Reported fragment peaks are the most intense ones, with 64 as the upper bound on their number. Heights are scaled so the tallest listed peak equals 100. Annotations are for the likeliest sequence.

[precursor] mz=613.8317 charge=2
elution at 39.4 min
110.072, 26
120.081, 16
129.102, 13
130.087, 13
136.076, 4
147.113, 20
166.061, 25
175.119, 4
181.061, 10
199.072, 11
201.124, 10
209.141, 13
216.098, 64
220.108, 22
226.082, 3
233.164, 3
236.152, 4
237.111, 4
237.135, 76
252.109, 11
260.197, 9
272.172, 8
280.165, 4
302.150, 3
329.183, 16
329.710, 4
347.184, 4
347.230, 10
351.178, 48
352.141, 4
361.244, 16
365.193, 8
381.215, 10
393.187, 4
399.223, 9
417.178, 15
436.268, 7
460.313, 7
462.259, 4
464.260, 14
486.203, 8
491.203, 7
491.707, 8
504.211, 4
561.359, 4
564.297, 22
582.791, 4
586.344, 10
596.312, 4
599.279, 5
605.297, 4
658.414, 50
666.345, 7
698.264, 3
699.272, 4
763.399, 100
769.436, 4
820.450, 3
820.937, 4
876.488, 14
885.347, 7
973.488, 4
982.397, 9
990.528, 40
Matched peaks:
763.399,y7
237.135,b2
351.178,b3
990.528,y9
110.072,imm(H)
564.297,y10(2+)
147.113,y1
120.081,imm(F)
417.178,int PGFD
464.260,b4
876.488,y8
129.102,y1-H2O
209.141,a2
130.087,y1-NH3
252.109,int HN
347.230,y3
201.124,int SI
260.197,y2
365.193,int HNI
666.345,y6
436.268,a4
504.211,int PGFDS
462.259,y4
302.150,int PGF
Proposed peptide: VHNIPGFDSIK (prob. 99%)
Mods: none | Molecular formula: C56H87N15O16 | Error: +2.7 ppm | Protein: Protein kintoun (DNAAF2, Q9NVR5) | Residues: 795-805 | Taxon: Homo sapiens | Neutral mass: 1225.649 Da

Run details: Material from Homo sapiens was analysed. Fragment ions were generated by HCD.